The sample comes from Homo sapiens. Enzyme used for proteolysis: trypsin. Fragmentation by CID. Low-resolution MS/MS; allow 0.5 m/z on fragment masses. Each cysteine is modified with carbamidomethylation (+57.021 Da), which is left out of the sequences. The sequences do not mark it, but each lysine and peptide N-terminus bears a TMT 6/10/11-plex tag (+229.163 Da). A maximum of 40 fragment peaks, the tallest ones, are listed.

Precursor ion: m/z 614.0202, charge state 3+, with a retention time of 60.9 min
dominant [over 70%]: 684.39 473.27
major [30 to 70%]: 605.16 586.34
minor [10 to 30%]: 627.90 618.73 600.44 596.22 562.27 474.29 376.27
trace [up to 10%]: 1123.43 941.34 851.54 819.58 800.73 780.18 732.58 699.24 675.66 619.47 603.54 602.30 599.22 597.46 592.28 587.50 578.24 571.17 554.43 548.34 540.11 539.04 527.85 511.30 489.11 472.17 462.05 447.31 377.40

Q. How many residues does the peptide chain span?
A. Residues: 13.

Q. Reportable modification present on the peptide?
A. No, none.

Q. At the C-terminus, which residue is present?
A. K, that is, lysine.

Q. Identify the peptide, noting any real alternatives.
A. ASSESSYLSILPK (prob. 0.99)

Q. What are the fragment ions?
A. 376.27 y1, 377.40 y1 isotope, 447.31 a3, 473.27 y2, 474.29 y2 isotope, 527.85 b8^2+, 562.27 b9-H2O^2+, 586.34 y3, 587.50 y3 isotope, 618.73 y9^2+ or b10-H2O^2+, 627.90 b10^2+, 684.39 b11^2+, 941.34 b7

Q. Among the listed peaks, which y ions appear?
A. y1, y2 and y3.

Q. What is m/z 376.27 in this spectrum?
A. The peak at m/z 376.27 comes from y1, that is, the last residue (K), charge 1+.